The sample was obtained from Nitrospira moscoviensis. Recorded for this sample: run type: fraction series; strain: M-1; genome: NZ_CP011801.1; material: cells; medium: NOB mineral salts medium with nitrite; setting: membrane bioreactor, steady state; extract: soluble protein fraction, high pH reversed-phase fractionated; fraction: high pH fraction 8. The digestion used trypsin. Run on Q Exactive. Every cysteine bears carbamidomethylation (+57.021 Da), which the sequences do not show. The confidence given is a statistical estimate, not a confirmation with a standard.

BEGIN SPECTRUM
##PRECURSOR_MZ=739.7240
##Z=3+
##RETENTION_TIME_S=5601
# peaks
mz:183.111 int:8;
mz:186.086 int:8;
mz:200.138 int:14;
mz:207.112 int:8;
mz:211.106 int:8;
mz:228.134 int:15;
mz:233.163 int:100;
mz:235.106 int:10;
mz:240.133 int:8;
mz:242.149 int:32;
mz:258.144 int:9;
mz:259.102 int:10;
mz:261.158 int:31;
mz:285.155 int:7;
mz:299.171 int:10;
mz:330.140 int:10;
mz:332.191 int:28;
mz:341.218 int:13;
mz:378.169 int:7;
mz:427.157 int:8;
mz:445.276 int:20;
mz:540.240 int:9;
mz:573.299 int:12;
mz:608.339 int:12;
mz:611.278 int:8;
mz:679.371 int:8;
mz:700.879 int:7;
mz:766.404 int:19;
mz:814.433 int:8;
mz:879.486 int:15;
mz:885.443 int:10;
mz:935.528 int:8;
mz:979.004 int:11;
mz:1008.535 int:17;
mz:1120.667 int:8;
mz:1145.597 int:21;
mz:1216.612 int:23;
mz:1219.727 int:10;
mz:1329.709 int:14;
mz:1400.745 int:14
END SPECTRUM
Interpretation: IFSGNANLALAHEISAYLGQK (confidence 99%)
Precursor error: -4.0 ppm; Protein: Ribose-phosphate pyrophosphokinase (prsA, A0A0K2G8Y7); Protein positions: 7-27; Measured neutral mass: 2216.150 Da
Explained peaks: a(2) (233.163) | b(2) (261.158) | y(3) (332.191) | y(11) (1216.612) | y(10) (1145.597) | y(4) (445.276) | y(7) (766.404) | y(9) (1008.535) | internal-NL (228.134) | y(8) (879.486) | internal-NL-CO (200.138) | y(12) (1329.709) | y(13) (1400.745) | y(10)(2+) (573.299) | y(5) (608.339) | y(19)(2+) (979.004) | internal-ANL (299.171) | internal-SGN (259.102) | internal-SGNA (330.140) | internal-FS (235.106) | y(2)-NH3 (258.144) | y(15)(2+) (814.433) | y(6) (679.371) | internal-FS-CO (207.112) | internal-NA (186.086) | y(13)(2+) (700.879)